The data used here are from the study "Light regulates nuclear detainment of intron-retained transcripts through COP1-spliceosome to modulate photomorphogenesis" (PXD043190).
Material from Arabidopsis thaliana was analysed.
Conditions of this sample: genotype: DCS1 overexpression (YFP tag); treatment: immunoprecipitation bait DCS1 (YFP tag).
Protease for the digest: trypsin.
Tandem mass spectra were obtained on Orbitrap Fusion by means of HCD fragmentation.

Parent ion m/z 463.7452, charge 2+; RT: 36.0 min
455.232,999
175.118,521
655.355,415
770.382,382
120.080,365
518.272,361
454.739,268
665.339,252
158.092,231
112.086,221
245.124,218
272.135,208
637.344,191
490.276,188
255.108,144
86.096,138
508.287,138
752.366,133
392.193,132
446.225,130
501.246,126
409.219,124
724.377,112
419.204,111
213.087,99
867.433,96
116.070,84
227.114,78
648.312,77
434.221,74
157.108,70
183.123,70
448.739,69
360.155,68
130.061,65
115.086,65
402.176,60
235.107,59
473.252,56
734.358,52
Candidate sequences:
- RDFVFSR	99%
PTMs: none | Chemical formula: C42H63N13O11 | Calculated monoisotopic mass: 925.4770 Da | Error: -1.2 ppm | Cleavages seen: 6 of 6 | Observed mass: 925.476 Da
Peaks accounted for:
112.086,immonium R-NH3
120.080,immonium F
157.108,y1-H2O
158.092,y1-NH3
175.118,y1
235.107,int FS
245.124,y2-NH3
255.108,b2-NH3
272.135,b2
392.193,y3-NH3
402.176,b3-NH3
409.219,y3
419.204,b3
454.739,prec-H2O++
455.232,prec-NH3++
490.276,y4-H2O
501.246,b4-NH3
508.287,y4
518.272,b4
637.344,y5-H2O
648.312,b5-NH3
655.355,y5
665.339,b5
724.377,a6
734.358,b6-H2O
752.366,b6
770.382,y6